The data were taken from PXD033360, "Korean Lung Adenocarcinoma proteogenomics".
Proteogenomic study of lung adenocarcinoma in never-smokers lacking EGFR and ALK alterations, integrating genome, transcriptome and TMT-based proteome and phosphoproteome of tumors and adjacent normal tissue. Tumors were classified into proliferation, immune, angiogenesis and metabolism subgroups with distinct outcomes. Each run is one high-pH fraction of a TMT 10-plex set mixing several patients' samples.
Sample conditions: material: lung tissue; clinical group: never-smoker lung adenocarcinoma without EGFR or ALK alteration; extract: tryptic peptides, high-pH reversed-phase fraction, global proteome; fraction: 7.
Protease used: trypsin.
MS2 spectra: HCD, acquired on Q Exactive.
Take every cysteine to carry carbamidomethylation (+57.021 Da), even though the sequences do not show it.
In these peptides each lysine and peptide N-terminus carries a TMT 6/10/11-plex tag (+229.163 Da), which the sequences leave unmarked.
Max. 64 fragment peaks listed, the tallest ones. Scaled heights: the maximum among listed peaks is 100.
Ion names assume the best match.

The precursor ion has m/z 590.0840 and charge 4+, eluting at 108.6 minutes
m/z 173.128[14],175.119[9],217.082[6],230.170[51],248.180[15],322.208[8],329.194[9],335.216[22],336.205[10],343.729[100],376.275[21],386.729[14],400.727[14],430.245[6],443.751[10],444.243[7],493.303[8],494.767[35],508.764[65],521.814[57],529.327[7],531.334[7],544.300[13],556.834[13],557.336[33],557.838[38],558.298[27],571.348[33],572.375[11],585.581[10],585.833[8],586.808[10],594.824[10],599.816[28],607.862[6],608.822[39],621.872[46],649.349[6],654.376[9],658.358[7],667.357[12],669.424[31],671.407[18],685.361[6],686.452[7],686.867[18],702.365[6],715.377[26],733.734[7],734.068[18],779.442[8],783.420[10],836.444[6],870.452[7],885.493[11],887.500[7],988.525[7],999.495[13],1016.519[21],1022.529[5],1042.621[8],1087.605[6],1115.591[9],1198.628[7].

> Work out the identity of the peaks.
376.28 → y1 +K
686.45 → y4 +PGR
343.73 → y4++
493.30 → y7++ +GLE
1042.62 → y8 +G
521.81 → y8++
571.35 → y9++ +V
621.87 → y10++ +T
779.44 → y13++ +SEV
671.41 → b4
336.21 → b4++
400.73 → b5++ +E
444.24 → b6++ +S
1016.52 → b7 +E
508.76 → b7++
1115.59 → b8 +V
558.30 → b8++
608.82 → b9++ +T
658.36 → b10++ +V
686.87 → b11++ +G
715.38 → b12++ +G
836.44 → b14++ +LE
572.38 → y3-NH3
669.42 → y4-NH3
335.22 → y4-NH3++
654.38 → b4-NH3
783.42 → b5-NH3
870.45 → b6-NH3
999.50 → b7-NH3
1198.63 → b9-H2O
599.82 → b9-H2O++
649.35 → b10-H2O++
988.53 → a7
585.58 → p-H2O++++
585.83 → p-NH3++++
217.08 → internal ES
230.17 → cleaved tag

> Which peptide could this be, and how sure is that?
VRGEESEVTVGGLEPGRK
Match probability: 99%

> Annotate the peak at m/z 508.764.
At m/z 508.764 the ion is b7++, which denotes the first 7 residues (VRGEESE), charge 2+.

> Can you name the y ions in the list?
y1, y4, y7, y8, y9, y10 and y13.

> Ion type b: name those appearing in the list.
b4, b5, b6, b7, b8, b9, b10, b11, b12 and b14.

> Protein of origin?
Tenascin-X (TNXB, P22105), residues 2782 to 2799.